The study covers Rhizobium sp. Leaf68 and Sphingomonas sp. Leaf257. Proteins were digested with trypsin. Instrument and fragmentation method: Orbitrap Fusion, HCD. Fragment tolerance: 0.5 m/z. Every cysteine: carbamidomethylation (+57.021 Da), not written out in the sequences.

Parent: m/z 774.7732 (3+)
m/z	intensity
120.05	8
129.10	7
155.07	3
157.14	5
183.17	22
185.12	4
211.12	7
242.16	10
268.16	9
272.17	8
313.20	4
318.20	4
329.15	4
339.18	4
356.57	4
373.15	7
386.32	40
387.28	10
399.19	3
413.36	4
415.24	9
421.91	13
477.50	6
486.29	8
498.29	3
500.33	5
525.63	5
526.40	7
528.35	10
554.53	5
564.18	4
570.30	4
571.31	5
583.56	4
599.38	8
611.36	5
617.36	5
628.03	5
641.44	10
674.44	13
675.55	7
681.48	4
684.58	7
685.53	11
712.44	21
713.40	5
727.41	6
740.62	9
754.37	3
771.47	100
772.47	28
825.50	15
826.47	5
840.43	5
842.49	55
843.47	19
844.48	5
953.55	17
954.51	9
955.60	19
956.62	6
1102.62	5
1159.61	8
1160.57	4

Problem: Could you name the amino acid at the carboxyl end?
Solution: Arginine, R.

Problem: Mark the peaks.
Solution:
272.17: y2 +PR
373.15: y3 +T
486.29: y4 +L
617.36: y5 +M
674.44: y6 +G
771.47: y7 +P
386.32: y7++
842.49: y8 +A
421.91: y8++
955.60: y9 +I
1102.62: y10 +F
1159.61: y11 +G
685.53: y13++ +PI
242.16: b2 +LK
570.30: b5 +QEA
641.44: b6 +A
712.44: b7 +A
413.36: b8++ +I
953.55: b9 +Q
477.50: b9++
157.14: y1-H2O
599.38: y5-H2O
571.31: y11-H2O++
825.50: b8 or y8-NH3
120.05: immonium F
713.40: b7 isotope
772.47: y7 isotope
843.47: y8 isotope
954.51: b9 isotope
956.62: y9 isotope
1160.57: y11 isotope

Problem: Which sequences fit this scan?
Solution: LKQEAAAIQPIGFIAPGMLTPR 0.99

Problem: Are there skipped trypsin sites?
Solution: 1, C-terminal to K2.

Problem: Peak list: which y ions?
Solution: y2, y3, y4, y5, y6, y7, y8, y9, y10, y11 and y13.

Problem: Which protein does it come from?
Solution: CDC48 family AAA ATPase (HKX05_11800, A0A7Y7URY0, Sphingomonas sanguinis), residues 737 to 758 (shared; other genes: 2).

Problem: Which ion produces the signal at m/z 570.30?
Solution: The ion observed at m/z 570.30 is b5. It represents the first 5 residues (LKQEA), charge 1+.